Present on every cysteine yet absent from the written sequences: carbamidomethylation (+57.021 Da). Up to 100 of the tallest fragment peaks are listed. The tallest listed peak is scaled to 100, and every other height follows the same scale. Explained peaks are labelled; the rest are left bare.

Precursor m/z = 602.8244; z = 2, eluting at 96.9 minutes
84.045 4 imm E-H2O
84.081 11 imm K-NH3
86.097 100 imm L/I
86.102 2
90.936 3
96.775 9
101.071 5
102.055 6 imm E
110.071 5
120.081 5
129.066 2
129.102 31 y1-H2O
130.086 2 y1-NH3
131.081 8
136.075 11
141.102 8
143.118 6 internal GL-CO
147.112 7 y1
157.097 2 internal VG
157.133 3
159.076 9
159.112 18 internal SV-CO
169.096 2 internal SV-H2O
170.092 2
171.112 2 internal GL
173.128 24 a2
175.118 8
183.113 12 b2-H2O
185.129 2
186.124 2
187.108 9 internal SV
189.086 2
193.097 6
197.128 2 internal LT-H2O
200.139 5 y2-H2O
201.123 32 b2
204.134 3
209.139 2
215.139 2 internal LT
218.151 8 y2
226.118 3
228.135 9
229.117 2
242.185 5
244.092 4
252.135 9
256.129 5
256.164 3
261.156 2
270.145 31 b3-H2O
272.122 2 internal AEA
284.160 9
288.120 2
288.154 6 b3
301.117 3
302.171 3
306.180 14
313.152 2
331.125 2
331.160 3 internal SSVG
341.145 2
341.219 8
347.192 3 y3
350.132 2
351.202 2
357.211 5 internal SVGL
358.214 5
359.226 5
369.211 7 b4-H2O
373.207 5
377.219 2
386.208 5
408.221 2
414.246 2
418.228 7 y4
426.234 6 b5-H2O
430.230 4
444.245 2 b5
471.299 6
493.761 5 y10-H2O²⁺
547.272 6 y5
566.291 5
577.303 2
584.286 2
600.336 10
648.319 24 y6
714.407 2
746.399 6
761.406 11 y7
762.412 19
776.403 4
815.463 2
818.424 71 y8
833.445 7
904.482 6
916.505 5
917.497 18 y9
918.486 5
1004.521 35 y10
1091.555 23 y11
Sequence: ISSVGLTEAEAK, probability 99%
Mods: none
Formula: C51H89N13O20
Mass error: -0.4 ppm
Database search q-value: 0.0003
Order not fixed by the main ion series: none

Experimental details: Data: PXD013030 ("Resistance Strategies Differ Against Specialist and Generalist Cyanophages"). Recorded for this sample: organism: Synechococcus; treatment: cyanophage infection. Proteolytic enzyme: trypsin. Which instrument and fragmentation? Q Exactive and HCD.